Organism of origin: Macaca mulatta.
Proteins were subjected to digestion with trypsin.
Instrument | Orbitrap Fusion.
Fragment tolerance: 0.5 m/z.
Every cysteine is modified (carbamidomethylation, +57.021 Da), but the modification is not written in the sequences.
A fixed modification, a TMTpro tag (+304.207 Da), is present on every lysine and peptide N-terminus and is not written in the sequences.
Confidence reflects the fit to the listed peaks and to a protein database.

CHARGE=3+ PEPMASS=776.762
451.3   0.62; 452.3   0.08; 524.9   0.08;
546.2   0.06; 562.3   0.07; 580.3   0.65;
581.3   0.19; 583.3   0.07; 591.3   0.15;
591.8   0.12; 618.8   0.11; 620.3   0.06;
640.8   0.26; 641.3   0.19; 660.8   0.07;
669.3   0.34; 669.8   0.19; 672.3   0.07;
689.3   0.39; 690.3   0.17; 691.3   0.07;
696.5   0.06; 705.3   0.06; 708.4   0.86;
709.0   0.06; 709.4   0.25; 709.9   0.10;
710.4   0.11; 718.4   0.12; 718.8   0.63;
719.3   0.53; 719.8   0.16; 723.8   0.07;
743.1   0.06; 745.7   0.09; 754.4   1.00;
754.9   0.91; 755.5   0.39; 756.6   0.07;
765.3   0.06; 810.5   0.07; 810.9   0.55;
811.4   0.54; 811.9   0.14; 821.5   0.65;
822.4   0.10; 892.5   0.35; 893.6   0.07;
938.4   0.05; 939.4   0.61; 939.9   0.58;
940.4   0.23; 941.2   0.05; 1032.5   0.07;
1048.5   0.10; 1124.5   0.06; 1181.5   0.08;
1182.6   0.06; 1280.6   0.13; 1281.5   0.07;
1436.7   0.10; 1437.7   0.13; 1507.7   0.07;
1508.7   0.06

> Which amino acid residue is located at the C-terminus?
Residue: lysine (K).

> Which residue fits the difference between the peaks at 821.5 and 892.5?
The residue matching the gap of 71.0 is alanine (A), residue mass 71.0.

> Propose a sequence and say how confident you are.
1. VYQNENEVGVAIQEK 0.99

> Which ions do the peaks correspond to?
451.3: y1, 580.3: y2, 708.4: y3, 821.5: y4, 892.5: y5, 1048.5: y7, 524.9: y7++, 938.4: b5, 1181.5: b7, 591.3: b7++, 1280.6: b8, 640.8: b8++, 669.3: b9++, 1436.7: b10, 718.8: b10++, 1507.7: b11, 754.4: b11++, 810.9: b12++, 939.4: b14++, 562.3: y2-H2O, 709.9: b10-H2O++, 452.3: y1 isotope, 581.3: y2 isotope, 822.4: y4 isotope, 893.6: y5 isotope, 1182.6: b7 isotope, 1281.5: b8 isotope, 1508.7: b11 isotope

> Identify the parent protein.
aldose reductase (AKR1B1, A0A1D5Q1K7), residues 137 to 151; the same sequence is also encoded elsewhere (other genes: 1).

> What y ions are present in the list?
y1, y2, y3, y4, y5 and y7.

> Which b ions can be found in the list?
b5, b7, b8, b9, b10, b11, b12 and b14.